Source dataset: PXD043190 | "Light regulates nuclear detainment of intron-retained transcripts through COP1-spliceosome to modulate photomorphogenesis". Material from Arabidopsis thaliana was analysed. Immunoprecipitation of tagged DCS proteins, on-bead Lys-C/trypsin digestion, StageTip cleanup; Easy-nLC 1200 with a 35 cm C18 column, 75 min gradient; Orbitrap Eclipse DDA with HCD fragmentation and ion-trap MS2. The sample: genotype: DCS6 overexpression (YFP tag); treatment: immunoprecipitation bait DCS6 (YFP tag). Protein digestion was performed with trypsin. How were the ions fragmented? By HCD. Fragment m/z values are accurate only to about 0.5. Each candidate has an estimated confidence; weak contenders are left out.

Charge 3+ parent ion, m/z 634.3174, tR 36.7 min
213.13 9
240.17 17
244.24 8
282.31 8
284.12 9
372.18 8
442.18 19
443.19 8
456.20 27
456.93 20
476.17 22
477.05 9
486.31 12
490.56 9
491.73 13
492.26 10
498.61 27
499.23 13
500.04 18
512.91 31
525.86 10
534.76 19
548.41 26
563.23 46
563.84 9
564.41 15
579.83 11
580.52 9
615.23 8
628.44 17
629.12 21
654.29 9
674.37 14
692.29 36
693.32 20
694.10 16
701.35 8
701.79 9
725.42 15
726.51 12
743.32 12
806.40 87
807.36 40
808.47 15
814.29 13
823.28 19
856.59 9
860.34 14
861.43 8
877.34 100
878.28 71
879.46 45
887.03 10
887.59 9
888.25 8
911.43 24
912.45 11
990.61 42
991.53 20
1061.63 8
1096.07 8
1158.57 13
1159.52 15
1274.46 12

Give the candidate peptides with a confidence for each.
KELEKDPALANESWDR (confident)

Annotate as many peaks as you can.
476.17 y3, 563.23 y4, 282.31 y4(2+), 692.29 y5, 877.34 y7, 990.61 y8, 1158.57 y10, 579.83 y10(2+), 701.79 y12(2+), 887.03 y15(2+), 743.32 b6, 372.18 b6(2+), 911.43 b8, 456.20 b8(2+), 512.91 b9(2+), 548.41 b10(2+), 860.34 y7-17, 240.17 b2-18, 725.42 b6-18, 806.40 y6 or b14(2+), 477.05 y3 13C, 693.32 y5 13C, 861.43 y7-17 13C, 878.28 y7 13C, 912.45 b8 13C, 991.53 y8 13C

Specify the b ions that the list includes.
b6, b8, b9 and b10.